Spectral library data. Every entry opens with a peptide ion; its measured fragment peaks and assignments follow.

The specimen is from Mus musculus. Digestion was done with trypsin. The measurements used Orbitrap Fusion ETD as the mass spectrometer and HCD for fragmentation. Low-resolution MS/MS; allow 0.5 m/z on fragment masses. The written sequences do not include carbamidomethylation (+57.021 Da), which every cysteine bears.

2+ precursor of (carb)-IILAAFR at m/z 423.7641
- 691.5 <17%> "y6 iso1"
- 690.5 <50%> "y6"
- 578.4 <27%> "y5 iso1"
- 577.3 <100%> "y5"
- 560.4 <3%> "y5-NH3"
- 465.3 <16%> "y4 iso1"
- 464.3 <65%> "y4"
- 447.3 <4%> "y4-NH3"
- 407.0 <2%>
- 406.2 <5%>
- 405.2 <5%>
- 394.3 <2%> "y3 iso1"
- 393.3 <22%> "y3"
- 389.3 <3%>
- 388.2 <3%>
- 387.1 <2%>
- 383.2 <7%> "b3"
- 378.2 <2%>
- 377.2 <3%>
- 376.3 <7%> "y3-NH3"
- 375.2 <2%> "y3-H2O"
- 369.2 <2%>
- 365.1 <3%>
- 362.3 <2%>
- 341.3 <2%>
- 323.2 <2%>
- 322.3 <6%> "y2"
- 306.2 <2%>
- 305.2 <12%> "y2-NH3"
- 298.3 <3%>
- 289.3 <2%>
- 287.0 <2%>
- 271.2 <5%>
- 270.2 <28%> "b2"
- 269.2 <2%>
- 263.1 <2%>
- 262.1 <2%>
- 259.2 <2%>
- 256.1 <5%>
- 235.3 <2%>
- 229.2 <2%>
- 227.2 <9%>
- 225.2 <4%>
- 221.3 <2%>
- 219.1 <4%>
- 210.2 <2%>
- 203.1 <2%>
- 200.2 <2%>
- 199.2 <26%>
- 191.1 <3%>
- 190.1 <3%>
- 185.1 <5%>
- 177.1 <2%>
- 175.1 <20%> "y1"
- 158.1 <7%>
- 157.1 <55%> "b1"
- 155.1 <2%>
- 149.1 <2%>
- 133.2 <5%>
- 130.1 <4%>
- 129.1 <72%> "a1"
- 127.1 <2%>
- 123.1 <2%>
- 120.2 <3%>
Probability correct: 85%

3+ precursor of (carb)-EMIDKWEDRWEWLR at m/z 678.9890
- 1130.6 <15%>
- 952.6 <11%>
- 951.5 <29%>
- 932.9 <9%>
- 932.2 <42%> "y13++"
- 905.7 <24%>
- 902.6 <8%>
- 867.6 <17%>
- 866.7 <65%> "y12++"
- 865.4 <11%> "b12-H2O++"
- 841.2 <9%>
- 811.0 <23%>
- 810.1 <100%> "y11++"
- 801.6 <14%>
- 784.5 <12%>
- 753.0 <35%>
- 752.4 <25%> "y10++"
- 727.0 <31%>
- 689.5 <11%>
- 688.6 <39%> "y9++"
- 675.3 <23%>
- 674.3 <39%>
- 673.5 <62%>
- 672.7 <34%>
- 671.0 <23%>
- 670.4 <10%>
- 668.0 <57%>
- 664.9 <52%>
- 660.1 <9%>
- 658.9 <69%>
- 653.5 <12%>
- 649.7 <17%>
- 644.4 <13%>
- 639.5 <8%>
- 628.5 <9%>
- 622.0 <42%> "y13+++"
- 596.1 <11%>
- 595.4 <10%> "y8++"
- 579.2 <10%>
- 578.2 <15%> "y12+++"
- 562.1 <8%>
- 557.5 <8%>
- 547.7 <10%>
- 540.3 <9%>
- 531.4 <13%>
- 530.7 <17%> "y7++"
- 520.2 <8%>
- 502.1 <15%> "y10+++"
- 474.3 <13%>
- 473.4 <14%> "y6++"
- 357.2 <9%>
- 356.3 <8%>
- 304.1 <14%> "b2"
- 261.2 <11%>
- 233.2 <8%>
- 228.2 <10%>
- 227.2 <12%>
- 217.3 <8%>
- 200.1 <15%>
- 199.1 <19%>
- 175.1 <13%> "y1"
- 173.0 <31%> "b1"
- 130.2 <8%>
- 129.1 <17%>
Probability correct: 85%